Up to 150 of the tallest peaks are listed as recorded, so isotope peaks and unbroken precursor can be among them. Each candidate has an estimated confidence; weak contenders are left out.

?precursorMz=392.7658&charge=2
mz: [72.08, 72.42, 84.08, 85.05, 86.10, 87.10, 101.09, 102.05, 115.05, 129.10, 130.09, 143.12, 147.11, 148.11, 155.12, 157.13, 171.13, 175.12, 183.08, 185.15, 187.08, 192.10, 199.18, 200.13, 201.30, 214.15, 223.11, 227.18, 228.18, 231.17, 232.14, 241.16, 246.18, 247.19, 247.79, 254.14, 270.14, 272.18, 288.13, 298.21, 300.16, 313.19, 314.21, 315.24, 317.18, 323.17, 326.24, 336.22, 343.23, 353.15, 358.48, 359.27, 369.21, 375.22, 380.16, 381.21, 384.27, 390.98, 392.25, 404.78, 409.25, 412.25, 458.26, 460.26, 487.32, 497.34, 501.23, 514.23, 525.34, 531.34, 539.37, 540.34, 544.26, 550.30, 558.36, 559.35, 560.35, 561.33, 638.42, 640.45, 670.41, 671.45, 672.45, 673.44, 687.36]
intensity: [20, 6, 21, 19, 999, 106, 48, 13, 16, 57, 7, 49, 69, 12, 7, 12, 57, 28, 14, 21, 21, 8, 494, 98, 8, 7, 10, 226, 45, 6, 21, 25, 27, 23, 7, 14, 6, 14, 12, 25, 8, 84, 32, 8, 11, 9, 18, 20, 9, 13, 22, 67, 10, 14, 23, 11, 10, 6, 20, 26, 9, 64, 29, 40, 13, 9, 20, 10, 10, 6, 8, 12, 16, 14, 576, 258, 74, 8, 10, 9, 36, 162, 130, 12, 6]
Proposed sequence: ILAQLVK
Reliability: confident
Not ruled out: nothing close
Mods: none
Precursor mass error: -6.1 ppm
Bonds covered: 6 of 6
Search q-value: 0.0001
Measured neutral mass: 783.517 Da
Order taken from the database: none
Peak labels: 147.11 [y1], 246.18 [y2], 359.27 [y3], 487.32 [y4], 558.36 [y5], 671.45 [y6], 336.22 [y6(2+)], 227.18 [b2], 298.21 [b3], 638.42 [b6], 129.10 [y1-H2O], 130.09 [y1-NH3], 199.18 [a2], 412.25 [internal AQLV], 72.08 [Imm-V], 84.08 [Imm-K-NH3], 86.10 [Imm-L/I], 228.18 [b2 13C], 672.45 [y6 13C]

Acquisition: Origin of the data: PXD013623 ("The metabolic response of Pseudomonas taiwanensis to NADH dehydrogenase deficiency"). Material from Pseudomonas taiwanensis was analysed. Protease for the digest: trypsin. Data were collected on 6550 iFunnel Q-TOF LC/MS.